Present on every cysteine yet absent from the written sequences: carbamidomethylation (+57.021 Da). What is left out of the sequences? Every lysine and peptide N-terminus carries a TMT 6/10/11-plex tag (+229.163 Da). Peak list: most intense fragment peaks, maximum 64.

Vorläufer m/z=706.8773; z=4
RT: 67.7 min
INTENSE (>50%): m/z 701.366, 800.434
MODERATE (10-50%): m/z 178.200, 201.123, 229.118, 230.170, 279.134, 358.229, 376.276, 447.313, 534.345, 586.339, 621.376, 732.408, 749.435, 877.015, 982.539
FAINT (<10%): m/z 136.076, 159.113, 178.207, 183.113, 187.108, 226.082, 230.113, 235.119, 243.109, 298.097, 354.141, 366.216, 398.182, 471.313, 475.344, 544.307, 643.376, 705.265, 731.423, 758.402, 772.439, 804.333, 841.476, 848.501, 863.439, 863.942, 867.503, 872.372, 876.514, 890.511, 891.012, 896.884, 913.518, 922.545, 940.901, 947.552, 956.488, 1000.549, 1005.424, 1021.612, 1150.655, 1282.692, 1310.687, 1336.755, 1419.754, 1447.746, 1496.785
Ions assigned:
ion	m/z
b4	701.366
b5	800.434
y2	279.134
b7-18	982.539
tag ion	230.170
b1	358.229
b3	586.339
b6	913.518
y15^2+ M+1	863.942
imm Y	136.076
b2	471.313
b7	1000.549
b15^2+ M+1	891.012
y17^2+	956.488
y6	804.333
a5	772.439
b15^2+	890.511
y15^2+	863.439
y5	705.265
y3-18	398.182
Best match: QIDDVLSVASVRPAVLQVECHPY (confidence 0.99)
Modifications: only the fixed ones | Mass error: +0.3 ppm | Share of listed intensity explained: 44% | Protein: Aldo-keto reductase family 1 member A1 (Akr1a1, Q9JII6) | Protein positions: 168-190 | Taxon: Mus musculus | Order not fixed by the main ion series: A9-V15, L16-Q17, E19-H21, P22-Y23

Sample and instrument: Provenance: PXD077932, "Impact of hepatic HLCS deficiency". The biological material was derived from Mus musculus. Peptides were generated by digestion with trypsin. The measurements used Orbitrap Fusion Lumos as the mass spectrometer and HCD for fragmentation.